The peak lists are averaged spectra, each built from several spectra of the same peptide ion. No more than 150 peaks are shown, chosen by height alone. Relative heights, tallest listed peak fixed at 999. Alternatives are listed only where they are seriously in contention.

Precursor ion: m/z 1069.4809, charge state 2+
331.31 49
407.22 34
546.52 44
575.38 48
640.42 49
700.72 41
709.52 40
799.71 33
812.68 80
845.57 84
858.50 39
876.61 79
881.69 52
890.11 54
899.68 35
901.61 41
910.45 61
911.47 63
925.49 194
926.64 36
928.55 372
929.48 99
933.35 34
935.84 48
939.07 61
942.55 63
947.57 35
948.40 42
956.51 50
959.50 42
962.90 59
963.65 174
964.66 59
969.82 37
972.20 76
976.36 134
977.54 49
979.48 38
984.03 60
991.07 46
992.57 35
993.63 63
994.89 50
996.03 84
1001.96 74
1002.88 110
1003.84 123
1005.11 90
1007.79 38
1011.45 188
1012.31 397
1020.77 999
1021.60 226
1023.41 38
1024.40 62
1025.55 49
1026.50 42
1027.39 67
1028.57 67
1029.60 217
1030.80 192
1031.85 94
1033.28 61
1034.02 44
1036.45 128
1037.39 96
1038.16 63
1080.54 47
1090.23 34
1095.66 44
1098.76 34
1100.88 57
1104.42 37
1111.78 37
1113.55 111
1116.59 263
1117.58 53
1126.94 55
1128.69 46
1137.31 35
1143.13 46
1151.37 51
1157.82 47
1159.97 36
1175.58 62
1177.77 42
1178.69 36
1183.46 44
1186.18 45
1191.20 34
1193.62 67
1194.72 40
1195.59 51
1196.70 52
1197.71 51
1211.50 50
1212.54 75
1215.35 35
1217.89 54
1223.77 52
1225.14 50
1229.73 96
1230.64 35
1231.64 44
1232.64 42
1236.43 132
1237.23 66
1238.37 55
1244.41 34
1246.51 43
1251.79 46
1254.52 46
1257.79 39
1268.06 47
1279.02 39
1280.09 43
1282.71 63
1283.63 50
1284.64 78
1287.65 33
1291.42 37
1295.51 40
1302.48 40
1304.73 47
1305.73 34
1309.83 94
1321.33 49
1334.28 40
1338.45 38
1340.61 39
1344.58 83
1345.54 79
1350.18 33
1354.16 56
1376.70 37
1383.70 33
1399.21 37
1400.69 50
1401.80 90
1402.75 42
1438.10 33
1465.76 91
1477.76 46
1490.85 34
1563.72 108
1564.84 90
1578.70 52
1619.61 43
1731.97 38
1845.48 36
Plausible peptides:
1. NFSLIS[Phospho]NSMTSNELLEMK [uncertain, 60%]
2. NFSLISNS[Phospho]MTSNELLEMK [outside chance, 25%]
3. NFSLISNSMT[Phospho]SNELLEMK [outside chance, 5%]
These differ only in where the modification sits.
Protein match: Multidrug resistance protein 1 (PF3D7_0523000, Q7K6A5)
Position in protein: 504-521
Taxon: Plasmodium falciparum
Peak annotations for the first candidate: 407.22 = y3; 575.38 = b5; 845.57 = b8-H3PO4; 925.49 = b8-H2O; 926.64 = b8-H2O isotope; 963.65 = y8 or y17-H3PO4(2+); 976.36 = b9-H3PO4; 977.54 = b9-H3PO4 isotope; 1012.31 = y17(2+); 1020.77 = p-H3PO4(2+); 1175.58 = b10; 1195.59 = y10; 1244.41 = b11-H2O; 1282.71 = y11; 1283.63 = y11 isotope; 1376.70 = b12; 1465.76 = y13-H3PO4; 1563.72 = y13; 1564.84 = y13 isotope; 1578.70 = y14-H3PO4

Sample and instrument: The analysed material came from Plasmodium falciparum. The technique used to fragment the peptides was CID. Fragment tolerance: 0.5 m/z.